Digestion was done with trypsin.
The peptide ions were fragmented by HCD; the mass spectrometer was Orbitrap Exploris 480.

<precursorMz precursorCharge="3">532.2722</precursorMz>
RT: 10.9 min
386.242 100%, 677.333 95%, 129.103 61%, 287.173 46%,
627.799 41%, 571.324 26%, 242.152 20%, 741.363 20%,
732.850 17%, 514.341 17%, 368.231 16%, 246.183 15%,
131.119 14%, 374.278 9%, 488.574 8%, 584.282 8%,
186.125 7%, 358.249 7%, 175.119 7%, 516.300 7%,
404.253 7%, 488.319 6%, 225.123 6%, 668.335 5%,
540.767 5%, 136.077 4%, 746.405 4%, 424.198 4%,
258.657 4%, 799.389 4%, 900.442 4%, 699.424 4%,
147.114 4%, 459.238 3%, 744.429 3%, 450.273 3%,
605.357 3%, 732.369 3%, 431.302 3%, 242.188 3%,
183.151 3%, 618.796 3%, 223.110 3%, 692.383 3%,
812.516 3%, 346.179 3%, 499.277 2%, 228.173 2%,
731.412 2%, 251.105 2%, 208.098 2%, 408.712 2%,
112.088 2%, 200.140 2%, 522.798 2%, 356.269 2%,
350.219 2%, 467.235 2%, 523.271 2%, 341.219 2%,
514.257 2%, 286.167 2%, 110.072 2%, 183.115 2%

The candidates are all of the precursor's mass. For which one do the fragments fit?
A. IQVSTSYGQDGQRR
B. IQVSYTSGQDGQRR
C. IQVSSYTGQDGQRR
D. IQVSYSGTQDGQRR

C, i.e. IQVSSYTGQDGQRR.

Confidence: high
Matched peaks:
imm(R-NH3): 112.09
imm(Y): 136.08
y1: 175.12
b2-NH3: 225.12
b2: 242.15
y4²⁺: 258.66
b3: 341.22
y7²⁺: 408.71
y8²⁺: 459.24
y4-NH3: 499.28
y4: 516.30
y9²⁺: 540.77
y10²⁺: 584.28
y11-H2O²⁺: 618.80
y11²⁺: 627.80
y12-H2O²⁺: 668.34
y12²⁺: 677.33
y13-H2O²⁺: 732.37
y13-NH3²⁺: 732.85
y13²⁺: 741.36
y7-NH3: 799.39
y8-NH3: 900.44